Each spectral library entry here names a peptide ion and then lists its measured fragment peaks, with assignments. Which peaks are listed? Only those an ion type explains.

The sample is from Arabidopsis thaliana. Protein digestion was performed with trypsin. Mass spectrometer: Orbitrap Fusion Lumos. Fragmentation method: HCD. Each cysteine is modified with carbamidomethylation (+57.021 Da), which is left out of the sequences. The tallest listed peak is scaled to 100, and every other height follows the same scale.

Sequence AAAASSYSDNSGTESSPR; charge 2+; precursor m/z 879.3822
115.086 = 7 <a2>
136.075 = 22 <imm(Y)>
143.080 = 38 <b2>
175.118 = 21 <y1>
214.116 = 90 <b3>
230.111 = 11 <AAS internal>
272.169 = 16 <y2>
285.153 = 12 <b4>
446.230 = 29 <y4>
733.336 = 35 <y7>
820.371 = 31 <y8>
934.410 = 57 <y9>
1049.443 = 25 <y10>
1136.467 = 100 <y11>
1299.530 = 54 <y12>
1386.551 = 47 <y13>
1473.586 = 44 <y14>
Certainty: high

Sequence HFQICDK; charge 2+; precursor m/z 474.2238
110.071 = 100 <imm(H)>
120.080 = 10 <imm(F)>
129.102 = 46 <y1-H2O>
130.086 = 18 <y1-NH3>
133.042 = 7 <imm(C(cam))>
147.112 = 31 <y1>
257.139 = 15 <a2>
285.135 = 16 <b2>
395.181 = 9 <b3-H2O>
413.193 = 6 <b3>
422.172 = 11 <y3>
526.271 = 8 <b4>
535.255 = 12 <y4>
646.287 = 6 <y5-NH3>
663.312 = 7 <y5>
810.381 = 9 <y6>
Certainty: high

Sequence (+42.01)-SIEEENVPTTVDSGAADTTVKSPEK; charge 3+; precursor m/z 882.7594
129.102 = 26 <y1-H2O>
147.112 = 21 <y1>
171.112 = 23 <PT-CO internal>
181.097 = 18 <PT-H2O internal>
197.127 = 20 <VP internal>
199.106 = 31 <PT internal>
215.139 = 19 <a2>
216.097 = 18 <SGA internal>
225.123 = 91 <b2-H2O>
241.081 = 30 <EE-H2O internal>
243.133 = 100 <b2>
244.091 = 24 <EN internal>
259.092 = 71 <EE internal>
282.145 = 47 <PTT-H2O internal>
300.154 = 18 <PTT internal>
355.124 = 24 <EEN-H2O internal>
372.176 = 91 <b3>
373.135 = 25 <EEN internal>
373.207 = 53 <y3>
460.240 = 45 <y4>
501.219 = 41 <b4>
514.249 = 43 <PTTVD internal>
588.340 = 25 <y5>
803.387 = 18 <y16++>
843.366 = 26 <b7>
902.451 = 88 <y18++>
1075.550 = 26 <y10>
1203.627 = 29 <y12>
1290.630 = 38 <y13>
1405.676 = 77 <y14>
1504.747 = 23 <y15>
1803.899 = 27 <y18>
Certainty: high